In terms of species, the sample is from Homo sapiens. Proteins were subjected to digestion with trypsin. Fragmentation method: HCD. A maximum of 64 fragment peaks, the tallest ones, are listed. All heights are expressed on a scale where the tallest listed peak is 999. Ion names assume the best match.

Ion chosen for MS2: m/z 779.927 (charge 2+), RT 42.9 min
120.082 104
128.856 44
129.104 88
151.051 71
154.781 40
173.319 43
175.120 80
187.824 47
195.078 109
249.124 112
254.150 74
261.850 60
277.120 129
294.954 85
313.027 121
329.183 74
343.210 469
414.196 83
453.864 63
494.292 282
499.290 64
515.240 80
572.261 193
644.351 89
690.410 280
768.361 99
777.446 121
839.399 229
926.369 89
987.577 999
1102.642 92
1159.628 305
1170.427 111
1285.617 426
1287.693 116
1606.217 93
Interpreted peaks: y1 +R = 175.12, y3 +PA = 343.21, y6 +PLH = 690.41, y7 +S = 777.45, y9 +PL = 987.58, y9²⁺ = 494.29, y11 +GD = 1159.63, y13 +GA = 1287.69, y13²⁺ = 644.35, b4 = 329.18, b3-H2O = 254.15
Rank 1: ASLGAGDPLSPLHPAR, 99%
Theoretical neutral mass: 1557.8263 Da; From protein: Insulin gene enhancer protein ISL-1 (ISL1, P61371); Organism: Homo sapiens; Order not fixed by the main ion series: A1-L3, G6-D7, P8-L9, P11-H13, P14-A15